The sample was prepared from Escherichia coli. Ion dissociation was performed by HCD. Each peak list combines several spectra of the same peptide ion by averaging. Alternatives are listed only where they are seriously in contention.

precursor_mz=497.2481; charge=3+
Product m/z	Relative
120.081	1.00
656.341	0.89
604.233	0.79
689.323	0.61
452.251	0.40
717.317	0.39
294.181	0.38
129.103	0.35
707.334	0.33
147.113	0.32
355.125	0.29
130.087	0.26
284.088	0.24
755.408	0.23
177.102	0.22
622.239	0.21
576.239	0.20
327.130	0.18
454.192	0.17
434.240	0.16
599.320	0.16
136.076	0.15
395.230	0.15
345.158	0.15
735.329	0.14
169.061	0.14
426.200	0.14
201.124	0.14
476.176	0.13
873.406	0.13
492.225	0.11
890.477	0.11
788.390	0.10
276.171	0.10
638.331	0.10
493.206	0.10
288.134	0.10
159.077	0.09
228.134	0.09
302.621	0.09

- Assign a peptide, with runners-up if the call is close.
  EGDAVQLVGFGTFK plus a sodium ion in place of a proton (+21.982 Da), site not determined, 0.99

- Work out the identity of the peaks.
  120.08 immonium F | 129.10 y1-H2O | 130.09 y1-NH3 | 147.11 y1 | 159.08 a2 | 169.06 b2-H2O | 228.13 int(VQ) | 276.17 y2-H2O | 294.18 y2 | 395.23 y3 | 434.24 y4-H2O | 452.25 y4 | 476.18 b5-H2O | 599.32 y5 | 604.23 b6-H2O | 622.24 b6 | 638.33 y6-H2O | 656.34 y6 | 707.33 a7 | 717.32 b7-H2O | 735.33 b7 | 755.41 y7 | 873.41 b9-H2O

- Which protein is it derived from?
  DNA-binding protein HU-alpha (hupA, P0ACF0), residues 38 to 51.

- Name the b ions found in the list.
  b6 and b7.